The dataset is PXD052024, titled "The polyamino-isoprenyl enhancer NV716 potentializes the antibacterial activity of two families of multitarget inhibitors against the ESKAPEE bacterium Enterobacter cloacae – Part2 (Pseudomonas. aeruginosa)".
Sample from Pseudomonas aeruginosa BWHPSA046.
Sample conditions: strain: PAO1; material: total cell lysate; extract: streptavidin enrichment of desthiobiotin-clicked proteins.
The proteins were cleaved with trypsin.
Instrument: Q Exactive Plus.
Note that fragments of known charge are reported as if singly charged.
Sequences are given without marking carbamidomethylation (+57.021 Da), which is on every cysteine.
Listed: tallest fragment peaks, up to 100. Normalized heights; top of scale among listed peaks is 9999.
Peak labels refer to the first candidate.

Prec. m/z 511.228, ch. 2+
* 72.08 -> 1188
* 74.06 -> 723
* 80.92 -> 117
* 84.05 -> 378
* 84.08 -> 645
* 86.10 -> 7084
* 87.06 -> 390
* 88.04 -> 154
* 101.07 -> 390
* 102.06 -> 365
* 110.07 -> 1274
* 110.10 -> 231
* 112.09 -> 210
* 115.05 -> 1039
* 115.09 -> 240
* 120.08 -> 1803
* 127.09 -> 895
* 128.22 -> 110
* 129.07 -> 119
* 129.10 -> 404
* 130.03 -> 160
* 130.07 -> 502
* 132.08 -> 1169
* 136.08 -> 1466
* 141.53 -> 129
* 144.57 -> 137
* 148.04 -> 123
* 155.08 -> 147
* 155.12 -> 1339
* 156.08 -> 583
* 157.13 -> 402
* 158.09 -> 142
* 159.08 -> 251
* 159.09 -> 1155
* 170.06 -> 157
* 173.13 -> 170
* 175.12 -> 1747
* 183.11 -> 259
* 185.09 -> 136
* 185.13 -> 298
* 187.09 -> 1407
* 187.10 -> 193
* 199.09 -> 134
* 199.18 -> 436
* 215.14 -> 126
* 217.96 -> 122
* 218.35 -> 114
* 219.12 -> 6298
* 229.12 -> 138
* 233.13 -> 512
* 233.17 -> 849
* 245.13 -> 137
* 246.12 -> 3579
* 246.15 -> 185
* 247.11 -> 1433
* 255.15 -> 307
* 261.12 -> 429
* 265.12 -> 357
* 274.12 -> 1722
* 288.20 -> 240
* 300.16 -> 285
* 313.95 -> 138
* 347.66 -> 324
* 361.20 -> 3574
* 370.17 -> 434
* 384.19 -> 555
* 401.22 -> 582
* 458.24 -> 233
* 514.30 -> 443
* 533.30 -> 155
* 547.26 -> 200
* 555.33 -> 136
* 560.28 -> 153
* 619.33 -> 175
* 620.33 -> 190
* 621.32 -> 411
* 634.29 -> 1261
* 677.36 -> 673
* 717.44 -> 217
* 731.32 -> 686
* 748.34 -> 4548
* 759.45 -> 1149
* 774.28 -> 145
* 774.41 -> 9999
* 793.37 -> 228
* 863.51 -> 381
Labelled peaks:
748.34  y6
246.12  a2
361.20  y2
175.12  y1
274.12  b2
634.29  y5
159.09  imm W
731.32  y6-NH3
87.06  imm N
112.09  imm R-NH3
547.26  y4
88.04  imm D
158.09  y1-NH3
Match: SWNSADWR
Estimated confidence: 98%
PTMs: none
Elemental formula: C45H60N14O14
Theoretical neutral mass: 1020.4413 Da
Share of listed intensity explained: 26%
Bond coverage: 5 of 7
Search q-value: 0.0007
From protein: Kynureninase (kynU, A0A0C7CWF7)
Residues: 63-70
Order not fixed by the main ion series: S1-W2, A5-D6